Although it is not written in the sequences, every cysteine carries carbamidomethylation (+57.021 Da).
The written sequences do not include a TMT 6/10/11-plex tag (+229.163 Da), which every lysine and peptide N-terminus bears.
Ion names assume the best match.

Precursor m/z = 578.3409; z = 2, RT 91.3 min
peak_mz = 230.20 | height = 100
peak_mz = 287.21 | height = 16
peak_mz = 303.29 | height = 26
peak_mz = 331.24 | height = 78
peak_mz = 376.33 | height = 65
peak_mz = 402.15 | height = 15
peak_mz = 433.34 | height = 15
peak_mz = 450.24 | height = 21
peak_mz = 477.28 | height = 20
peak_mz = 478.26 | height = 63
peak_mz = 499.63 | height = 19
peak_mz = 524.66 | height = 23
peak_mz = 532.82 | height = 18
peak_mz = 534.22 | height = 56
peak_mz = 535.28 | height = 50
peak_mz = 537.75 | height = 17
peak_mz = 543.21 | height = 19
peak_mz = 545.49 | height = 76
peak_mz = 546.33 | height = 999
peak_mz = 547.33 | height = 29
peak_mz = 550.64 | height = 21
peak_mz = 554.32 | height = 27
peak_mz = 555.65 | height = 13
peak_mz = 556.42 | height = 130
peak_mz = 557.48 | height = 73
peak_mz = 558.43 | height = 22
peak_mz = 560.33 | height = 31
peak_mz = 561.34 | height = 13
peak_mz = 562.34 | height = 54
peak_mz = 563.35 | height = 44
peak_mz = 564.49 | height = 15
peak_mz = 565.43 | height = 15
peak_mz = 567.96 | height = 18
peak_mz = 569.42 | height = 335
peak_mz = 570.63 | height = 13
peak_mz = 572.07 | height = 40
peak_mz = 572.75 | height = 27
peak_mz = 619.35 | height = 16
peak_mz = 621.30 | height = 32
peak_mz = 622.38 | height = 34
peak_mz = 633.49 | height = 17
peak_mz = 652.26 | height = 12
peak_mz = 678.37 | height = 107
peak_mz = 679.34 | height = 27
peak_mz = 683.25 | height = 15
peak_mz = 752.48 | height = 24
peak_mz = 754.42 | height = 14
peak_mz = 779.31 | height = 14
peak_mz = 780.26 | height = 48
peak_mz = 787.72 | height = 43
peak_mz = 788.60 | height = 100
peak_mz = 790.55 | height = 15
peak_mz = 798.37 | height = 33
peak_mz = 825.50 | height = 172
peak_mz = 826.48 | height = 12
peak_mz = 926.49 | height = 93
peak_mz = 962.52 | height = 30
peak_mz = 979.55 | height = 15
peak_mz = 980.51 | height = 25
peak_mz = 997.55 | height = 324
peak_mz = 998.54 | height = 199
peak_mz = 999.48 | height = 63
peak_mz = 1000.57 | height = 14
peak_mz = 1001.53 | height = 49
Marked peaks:
376.33  y1 +K
534.22  y3 +TG
621.30  y4 +S
678.37  y5 +G
825.50  y6 +F
331.24  b1 +T
478.26  b2 +F
622.38  b4 +GS
780.26  b6 +TG
303.29  a1
450.24  a2
752.48  a6
569.42  prec-H2O++
679.34  y5 isotope
826.48  y6 isotope
Peptide candidates:
* TFGSTGK (0.99)
Intensity explained: 26%; Measured neutral mass: 1154.667 Da; Termini: one end was not made by the enzyme; Order not shown by the fragments: T5-G6

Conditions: The sample was obtained from Rattus norvegicus. Liver homogenised, or plasma depleted of six abundant proteins; SDS denaturation, TCEP/iodoacetamide, acetone precipitation, trypsin/LysC digest, TMT labelling, high-pH reversed-phase fractionation into 8 fractions; nanoLC C18 75 cm, Orbitrap Fusion Lumos SPS-MS3. The sample: strain: Han Wistar (RjHan:WI); time: 12 weeks on diet; diet: CDAA and CSAA animals mixed in one TMT plex. The enzyme used for digestion was trypsin. The spectra come from Orbitrap Fusion Lumos, and fragmentation was by CID. Expect fragment mass errors of up to 0.5 m/z.